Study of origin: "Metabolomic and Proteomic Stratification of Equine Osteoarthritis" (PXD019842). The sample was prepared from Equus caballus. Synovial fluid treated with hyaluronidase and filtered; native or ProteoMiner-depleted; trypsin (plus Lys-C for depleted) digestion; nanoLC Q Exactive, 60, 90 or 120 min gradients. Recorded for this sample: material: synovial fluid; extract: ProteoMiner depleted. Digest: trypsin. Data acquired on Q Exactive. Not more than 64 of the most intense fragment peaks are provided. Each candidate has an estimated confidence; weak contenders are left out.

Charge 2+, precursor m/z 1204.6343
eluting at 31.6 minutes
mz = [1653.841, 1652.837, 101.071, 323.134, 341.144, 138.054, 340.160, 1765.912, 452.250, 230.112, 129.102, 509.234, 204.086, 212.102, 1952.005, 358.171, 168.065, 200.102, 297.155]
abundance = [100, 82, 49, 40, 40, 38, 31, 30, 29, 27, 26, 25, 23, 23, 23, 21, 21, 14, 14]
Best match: QTQVSVLPEGGETPLFRQFFK, probability 90%
Monoisotopic mass: 2407.2536 Da; Precursor mass error: +0.2 ppm; Intensity explained: 69%; Bond coverage: 5 of 20; From protein: Gelsolin (GSN, Q28372); Location: 323-343; Residues the ladder does not order: Q1-T2, S5-V6, P8-K21
Ion assignments: 101.071 a1, 129.102 y1-18, 212.102 b2-18, 230.112 b2, 340.160 b3-18, 341.144 b3-17, 358.171 b3, 1652.837 y14, 1653.841 y14 iso1, 1765.912 y15, 1952.005 y17